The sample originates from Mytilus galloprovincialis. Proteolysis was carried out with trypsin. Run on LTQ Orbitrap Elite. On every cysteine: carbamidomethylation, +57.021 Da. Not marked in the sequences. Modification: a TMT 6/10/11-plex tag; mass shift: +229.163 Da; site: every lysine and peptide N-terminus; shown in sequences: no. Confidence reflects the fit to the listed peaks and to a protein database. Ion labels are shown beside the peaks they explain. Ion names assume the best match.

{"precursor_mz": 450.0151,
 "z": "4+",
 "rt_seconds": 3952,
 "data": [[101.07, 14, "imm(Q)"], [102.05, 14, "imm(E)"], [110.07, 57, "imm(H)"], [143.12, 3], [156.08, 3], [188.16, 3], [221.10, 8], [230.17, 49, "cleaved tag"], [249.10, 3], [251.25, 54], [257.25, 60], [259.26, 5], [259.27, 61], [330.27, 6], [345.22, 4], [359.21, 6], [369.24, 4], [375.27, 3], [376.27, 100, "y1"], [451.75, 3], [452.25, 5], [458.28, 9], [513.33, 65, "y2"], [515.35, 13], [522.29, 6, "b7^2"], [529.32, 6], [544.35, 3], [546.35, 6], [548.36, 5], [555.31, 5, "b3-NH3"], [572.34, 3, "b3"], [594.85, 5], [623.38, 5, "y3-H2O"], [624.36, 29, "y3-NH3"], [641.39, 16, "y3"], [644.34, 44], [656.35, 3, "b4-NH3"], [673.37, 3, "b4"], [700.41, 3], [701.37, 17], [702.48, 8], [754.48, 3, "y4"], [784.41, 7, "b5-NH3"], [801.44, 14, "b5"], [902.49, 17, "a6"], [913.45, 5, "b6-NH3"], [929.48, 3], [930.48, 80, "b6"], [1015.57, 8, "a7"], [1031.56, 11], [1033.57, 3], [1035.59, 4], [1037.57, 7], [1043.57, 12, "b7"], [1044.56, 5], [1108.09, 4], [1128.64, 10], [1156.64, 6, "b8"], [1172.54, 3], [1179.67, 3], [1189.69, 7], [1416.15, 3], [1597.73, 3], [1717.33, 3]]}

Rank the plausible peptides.
RADTQELLQHK
Reliability: confident

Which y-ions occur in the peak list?
y1, y2, y3 and y4.

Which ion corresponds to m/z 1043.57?
For m/z 1043.57, the assignment is b7: the first 7 residues (RADTQEL), charge 1+.

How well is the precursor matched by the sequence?
m/z calculated: 450.0150. Resulting error: +0.1 ppm.

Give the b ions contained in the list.
b3, b4, b5, b6, b7 and b8.